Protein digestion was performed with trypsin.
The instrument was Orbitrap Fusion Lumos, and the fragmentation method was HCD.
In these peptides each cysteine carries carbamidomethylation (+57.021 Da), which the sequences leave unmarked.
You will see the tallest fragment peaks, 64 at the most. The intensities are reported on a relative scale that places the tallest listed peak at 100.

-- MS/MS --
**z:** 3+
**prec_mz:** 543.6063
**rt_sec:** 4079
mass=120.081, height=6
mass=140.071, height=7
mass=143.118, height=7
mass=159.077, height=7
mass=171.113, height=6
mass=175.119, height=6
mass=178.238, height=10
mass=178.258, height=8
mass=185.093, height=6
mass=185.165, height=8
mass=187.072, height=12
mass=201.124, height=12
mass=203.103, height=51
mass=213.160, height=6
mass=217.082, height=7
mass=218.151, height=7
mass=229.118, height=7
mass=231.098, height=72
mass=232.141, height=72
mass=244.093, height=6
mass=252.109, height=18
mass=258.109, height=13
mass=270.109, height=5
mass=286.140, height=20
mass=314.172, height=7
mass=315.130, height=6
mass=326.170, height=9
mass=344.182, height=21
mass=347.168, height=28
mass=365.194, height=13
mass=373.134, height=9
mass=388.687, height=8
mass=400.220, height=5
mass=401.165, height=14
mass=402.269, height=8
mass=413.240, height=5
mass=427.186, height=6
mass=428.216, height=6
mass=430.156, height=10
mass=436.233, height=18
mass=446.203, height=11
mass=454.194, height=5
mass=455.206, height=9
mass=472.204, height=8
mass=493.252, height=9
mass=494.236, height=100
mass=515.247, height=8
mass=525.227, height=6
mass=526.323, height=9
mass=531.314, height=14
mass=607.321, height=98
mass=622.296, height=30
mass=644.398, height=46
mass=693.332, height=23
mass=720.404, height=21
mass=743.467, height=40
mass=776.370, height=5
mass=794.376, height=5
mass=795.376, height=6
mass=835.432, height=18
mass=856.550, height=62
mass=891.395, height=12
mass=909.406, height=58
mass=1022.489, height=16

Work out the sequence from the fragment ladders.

The precursor at m/z 543.6063, charge 3+, has a neutral mass of 1627.797 Da.

Reading the y ions from the C-terminus, with water plus a proton (19.018) as the start:
y1 175.119: +156.101 = R
y2 232.141: +57.022 = G
y3 347.168: +115.027 = D
y4 494.236: +147.068 = F
y5 607.321: +113.085 = L/I
y6 720.404: +113.083 = L/I
y7 835.432: +115.028 = D
Intact peptide (MH+) less the final y ion: 793.37 = an unresolved gap

We read the b series from the N-terminus, starting from a proton (1.007):
b? 252.109: +251.102 = possibly H + N (order not shown)
b? 365.194: +113.085 = L/I
b? 436.233: +71.039 = A
b? 493.252: +57.019 = G
b? 622.296: +129.044 = E
b? 693.332: +71.036 = A
b? 794.376: +101.044 = T
b? 909.406: +115.030 = D
b? 1022.489: +113.083 = L/I

Combined: [251.102 Da]LAGEATDLLFDGR. These steps give only the mass of each gap. Each L may be isoleucine.

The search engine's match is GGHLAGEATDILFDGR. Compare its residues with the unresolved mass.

GGH weighs 251.102, for the gap of 251.102.
Its calculated mass is 1627.795 Da, and the precursor gives 1627.797.

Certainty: 99%
What each peak is: 120.08 is Imm-F, 159.08 is int GE-CO, 175.12 is y_1, 187.07 is int GE, 201.12 is int DI-CO, 217.08 is int TD, 229.12 is int DI, 232.14 is y_2, 252.11 is b_3, 258.11 is int AGE, 347.17 is y_3, 365.19 is b_4, 388.69 is b_9-H2O++, 436.23 is b_5, 446.20 is b_10-H2O++, 455.21 is b_10++, 493.25 is b_6, 494.24 is y_4, 607.32 is y_5, 622.30 is b_7, 693.33 is b_8, 720.40 is y_6, 776.37 is b_9-H2O, 794.38 is b_9, 835.43 is y_7, 891.40 is b_10-H2O, 909.41 is b_10, 1022.49 is b_11
Probable co-eluting peptide: TELVLEAIAK, 2+, precursor 543.82. Ions: 218.15 is y_2, 231.10 is b_2, 344.18 is b_3, 402.27 is y_4, 531.31 is y_5, 644.40 is y_6, 743.47 is y_7, 856.55 is y_8